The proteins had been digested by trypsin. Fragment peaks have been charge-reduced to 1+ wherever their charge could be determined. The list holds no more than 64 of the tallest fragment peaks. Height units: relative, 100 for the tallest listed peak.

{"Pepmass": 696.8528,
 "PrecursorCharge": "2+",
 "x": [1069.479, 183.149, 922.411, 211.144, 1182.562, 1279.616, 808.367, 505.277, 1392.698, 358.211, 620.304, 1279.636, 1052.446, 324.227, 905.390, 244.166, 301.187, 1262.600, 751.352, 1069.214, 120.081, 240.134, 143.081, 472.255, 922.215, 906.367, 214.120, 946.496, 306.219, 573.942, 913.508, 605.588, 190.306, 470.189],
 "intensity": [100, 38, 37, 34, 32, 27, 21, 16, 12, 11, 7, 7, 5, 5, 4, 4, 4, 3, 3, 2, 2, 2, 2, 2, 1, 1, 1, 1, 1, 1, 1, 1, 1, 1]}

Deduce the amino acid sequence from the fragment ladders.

The precursor ion (m/z 696.8528, charge 2+) has a neutral mass of 1391.691 Da.

y series, read from the C-terminus, beginning at water plus a proton (19.018):
y2 244.166: +225.148 = possibly K + P
y3 301.187: +57.021 = G
y4 358.211: +57.024 = G
y5 505.277: +147.066 = F
y6 620.304: +115.027 = D
y7 751.352: +131.048 = M
y8 808.367: +57.015 = G
y9 922.411: +114.044 = N
y10 1069.479: +147.068 = F
y11 1182.562: +113.083 = L/I
y12 1279.616: +97.054 = P
Step from the last y ion to MH+: 113.08 = L/I

b ladder from the N-terminus, baseline proton = 1.007:
b2 211.144: +210.137 = possibly L/I + P
b3 324.227: +113.083 = L/I

Sequence with mass gaps: LPLFNGMDFGG(225.148 Da). I and L are not distinguished.

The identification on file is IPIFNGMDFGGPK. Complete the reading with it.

PK weighs 225.148, for the gap of 225.148.
Whole peptide: calculated 1391.691 Da, measured 1391.691.

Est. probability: 99%
Explained peaks: 244.166 = y2 | 301.187 = y3 | 358.211 = y4 | 505.277 = y5 | 620.304 = y6 | 751.352 = y7 | 808.367 = y8 | 922.411 = y9 | 1069.479 = y10 | 1182.562 = y11 | 1279.616 = y12 | 211.144 = b2 | 324.227 = b3 | 905.390 = y9-NH3 | 1052.446 = y10-NH3 | 1262.600 = y12-NH3 | 306.219 = b3-H2O | 183.149 = a2 | 1392.698 = precursor | 472.255 = internal PIFN | 120.081 = imm. F